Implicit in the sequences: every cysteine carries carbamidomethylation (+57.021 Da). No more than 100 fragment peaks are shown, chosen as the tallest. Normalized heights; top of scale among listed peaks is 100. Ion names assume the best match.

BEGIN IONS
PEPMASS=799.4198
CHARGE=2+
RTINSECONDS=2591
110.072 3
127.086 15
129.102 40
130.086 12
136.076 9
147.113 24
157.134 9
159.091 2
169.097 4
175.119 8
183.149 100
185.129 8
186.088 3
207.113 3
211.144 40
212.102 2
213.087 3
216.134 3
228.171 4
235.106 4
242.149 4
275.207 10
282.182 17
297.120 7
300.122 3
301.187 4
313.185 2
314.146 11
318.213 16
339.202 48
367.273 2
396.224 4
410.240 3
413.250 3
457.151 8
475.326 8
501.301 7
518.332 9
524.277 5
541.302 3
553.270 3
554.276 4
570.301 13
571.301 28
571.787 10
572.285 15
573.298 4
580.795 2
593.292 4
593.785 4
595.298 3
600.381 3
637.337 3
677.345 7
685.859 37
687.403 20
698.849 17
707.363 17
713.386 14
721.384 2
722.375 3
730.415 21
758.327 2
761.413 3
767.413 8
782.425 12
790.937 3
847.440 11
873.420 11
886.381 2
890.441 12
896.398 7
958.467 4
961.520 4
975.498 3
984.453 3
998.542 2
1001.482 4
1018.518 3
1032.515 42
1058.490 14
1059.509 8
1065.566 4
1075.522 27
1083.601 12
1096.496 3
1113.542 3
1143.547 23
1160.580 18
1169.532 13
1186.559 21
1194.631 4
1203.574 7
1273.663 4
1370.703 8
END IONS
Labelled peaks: nothing assigned
Sequence: none found
Measured neutral mass: 1596.825 Da

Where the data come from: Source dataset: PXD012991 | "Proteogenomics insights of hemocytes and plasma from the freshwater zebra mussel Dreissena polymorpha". Taxonomy: Dreissena polymorpha. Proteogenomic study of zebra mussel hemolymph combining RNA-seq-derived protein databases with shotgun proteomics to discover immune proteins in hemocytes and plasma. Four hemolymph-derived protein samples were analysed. The protein sample was treated with trypsin for digestion. The instrument used was Q Exactive.